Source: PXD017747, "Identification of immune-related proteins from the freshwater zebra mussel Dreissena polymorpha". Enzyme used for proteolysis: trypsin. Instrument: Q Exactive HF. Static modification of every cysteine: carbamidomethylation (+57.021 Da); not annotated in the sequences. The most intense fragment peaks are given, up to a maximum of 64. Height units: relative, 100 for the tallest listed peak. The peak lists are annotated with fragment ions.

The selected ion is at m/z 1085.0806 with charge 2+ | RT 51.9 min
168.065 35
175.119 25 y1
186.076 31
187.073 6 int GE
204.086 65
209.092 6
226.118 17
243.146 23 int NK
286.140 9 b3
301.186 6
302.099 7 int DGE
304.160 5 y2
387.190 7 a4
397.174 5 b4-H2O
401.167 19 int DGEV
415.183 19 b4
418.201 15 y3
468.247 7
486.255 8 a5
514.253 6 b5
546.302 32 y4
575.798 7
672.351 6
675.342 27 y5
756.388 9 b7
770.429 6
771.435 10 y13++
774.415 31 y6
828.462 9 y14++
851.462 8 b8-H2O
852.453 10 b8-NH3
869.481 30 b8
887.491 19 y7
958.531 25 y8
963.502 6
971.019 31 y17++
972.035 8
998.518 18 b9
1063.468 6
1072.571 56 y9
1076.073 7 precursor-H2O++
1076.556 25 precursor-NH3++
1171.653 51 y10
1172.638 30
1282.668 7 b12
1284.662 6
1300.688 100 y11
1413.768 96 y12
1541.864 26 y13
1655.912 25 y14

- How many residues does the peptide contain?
  Length: 19 residues.

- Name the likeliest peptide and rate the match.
    LDGEVNKLEVNALVEKNER [99%]